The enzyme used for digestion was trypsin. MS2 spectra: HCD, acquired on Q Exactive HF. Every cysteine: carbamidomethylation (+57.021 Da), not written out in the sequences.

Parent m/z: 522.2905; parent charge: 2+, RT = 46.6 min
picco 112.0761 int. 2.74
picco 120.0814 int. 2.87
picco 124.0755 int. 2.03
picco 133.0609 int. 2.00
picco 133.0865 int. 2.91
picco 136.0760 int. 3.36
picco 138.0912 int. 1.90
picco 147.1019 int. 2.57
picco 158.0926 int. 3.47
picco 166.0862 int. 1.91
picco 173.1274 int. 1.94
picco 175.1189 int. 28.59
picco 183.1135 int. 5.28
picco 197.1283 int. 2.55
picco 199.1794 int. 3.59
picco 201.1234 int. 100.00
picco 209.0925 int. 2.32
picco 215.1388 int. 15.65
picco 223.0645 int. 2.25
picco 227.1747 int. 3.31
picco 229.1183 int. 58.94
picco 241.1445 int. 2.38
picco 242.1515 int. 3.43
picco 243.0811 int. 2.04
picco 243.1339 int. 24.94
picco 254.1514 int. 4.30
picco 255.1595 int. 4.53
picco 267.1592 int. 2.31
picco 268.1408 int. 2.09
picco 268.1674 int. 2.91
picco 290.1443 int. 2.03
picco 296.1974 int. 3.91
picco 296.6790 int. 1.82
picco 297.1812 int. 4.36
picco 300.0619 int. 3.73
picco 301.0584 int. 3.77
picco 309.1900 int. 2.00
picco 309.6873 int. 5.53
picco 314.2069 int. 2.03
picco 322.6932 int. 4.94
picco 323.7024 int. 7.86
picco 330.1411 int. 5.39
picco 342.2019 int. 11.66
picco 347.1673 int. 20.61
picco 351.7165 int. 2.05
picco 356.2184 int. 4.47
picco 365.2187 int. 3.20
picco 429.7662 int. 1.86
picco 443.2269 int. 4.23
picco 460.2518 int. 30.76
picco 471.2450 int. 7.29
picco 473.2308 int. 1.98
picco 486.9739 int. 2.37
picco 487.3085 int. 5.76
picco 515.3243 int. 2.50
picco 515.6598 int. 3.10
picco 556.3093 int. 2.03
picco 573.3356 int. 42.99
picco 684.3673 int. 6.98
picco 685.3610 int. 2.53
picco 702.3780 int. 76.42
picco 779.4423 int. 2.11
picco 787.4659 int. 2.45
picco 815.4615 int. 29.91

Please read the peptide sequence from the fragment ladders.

Taking the precursor at m/z 522.2905 with its charge of 2+, we get a neutral mass of 1042.566 Da.

y series, read from the C-terminus, starting from water plus a proton (19.018):
y1 175.1189: +156.1011 = R
y2 290.1443: +115.0254 = D
y3 347.1673: +57.0230 = G
y4 460.2518: +113.0845 = L/I
y5 573.3356: +113.0838 = L/I
y6 702.3780: +129.0424 = E
y7 815.4615: +113.0835 = L/I
Gap between the last y ion and the whole peptide (MH+): 228.11 = a gap, perhaps D + L/I, or E + V, or M + P

b ions in order from the N-terminus, measured from a proton (1.007):
b2 229.1183: +228.1110 = a gap, perhaps D + L/I, or E + V, or M + P
b3 342.2019: +113.0836 = L/I
b4 471.2450: +129.0431 = E

From these steps alone: [228.1110]LELLGDR. L is written for L/I.

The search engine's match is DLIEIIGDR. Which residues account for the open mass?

228.1110: DL, 228.111 by calculation
Peptide mass: 1042.566 Da (calculated).

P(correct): 99%
Peak labels: 175.1189 [y1] | 290.1443 [y2] | 347.1673 [y3] | 460.2518 [y4] | 573.3356 [y5] | 702.3780 [y6] | 815.4615 [y7] | 229.1183 [b2] | 342.2019 [b3] | 471.2450 [b4] | 158.0926 [y1-NH3] | 330.1411 [y3-NH3] | 443.2269 [y4-NH3] | 556.3093 [y5-NH3] | 684.3673 [y6-H2O] | 201.1234 [a2] | 314.2069 [a3] | 199.1794 [LI-CO internal] | 215.1388 [IE-CO internal] | 227.1747 [LI internal] | 243.1339 [IE internal] | 356.2184 [LIE internal]